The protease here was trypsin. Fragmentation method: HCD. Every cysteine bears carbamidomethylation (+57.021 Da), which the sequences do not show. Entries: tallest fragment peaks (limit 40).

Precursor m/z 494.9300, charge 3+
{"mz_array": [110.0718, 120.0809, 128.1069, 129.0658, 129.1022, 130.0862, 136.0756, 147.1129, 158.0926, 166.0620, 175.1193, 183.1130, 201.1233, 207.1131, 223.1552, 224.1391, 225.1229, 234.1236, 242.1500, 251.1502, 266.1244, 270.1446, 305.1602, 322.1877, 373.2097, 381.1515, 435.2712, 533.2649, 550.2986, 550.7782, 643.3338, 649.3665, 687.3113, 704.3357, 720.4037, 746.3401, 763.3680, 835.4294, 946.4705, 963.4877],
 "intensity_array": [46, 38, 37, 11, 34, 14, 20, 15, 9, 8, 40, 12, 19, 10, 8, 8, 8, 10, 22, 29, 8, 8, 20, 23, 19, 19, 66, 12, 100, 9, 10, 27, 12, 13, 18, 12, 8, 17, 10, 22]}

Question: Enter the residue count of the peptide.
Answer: 12 residues.

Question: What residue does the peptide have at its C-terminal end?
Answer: Arginine (R)

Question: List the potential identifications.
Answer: {"[Acetyl]-NLLHQDAVDLFR": 0.99}

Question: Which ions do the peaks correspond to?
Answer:
Imm-H: 110.0718
Imm-F: 120.0809
a1: 129.0658
y1-NH3: 158.0926
y1: 175.1193
int(LH-CO): 223.1552
a2: 242.1500
int(LH): 251.1502
int(HQ): 266.1244
b2: 270.1446
y2-NH3: 305.1602
y2: 322.1877
int(HQD): 381.1515
y3: 435.2712
y4: 550.2986
y9++: 550.7782
y5: 649.3665
y6: 720.4037
b6-NH3: 746.3401
b6: 763.3680
y7: 835.4294
y8-NH3: 946.4705
y8: 963.4877

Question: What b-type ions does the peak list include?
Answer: b2 and b6.

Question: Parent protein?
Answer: Synaptojanin-2-binding protein (SYNJ2BP, P57105), residues 75 to 86.

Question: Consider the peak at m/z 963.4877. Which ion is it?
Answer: The peak at m/z 963.4877 belongs to y8, i.e. the last 8 residues (QDAVDLFR), charge 1+.

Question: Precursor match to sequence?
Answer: Since the calculated m/z is 494.9282, the error works out to +3.7 ppm.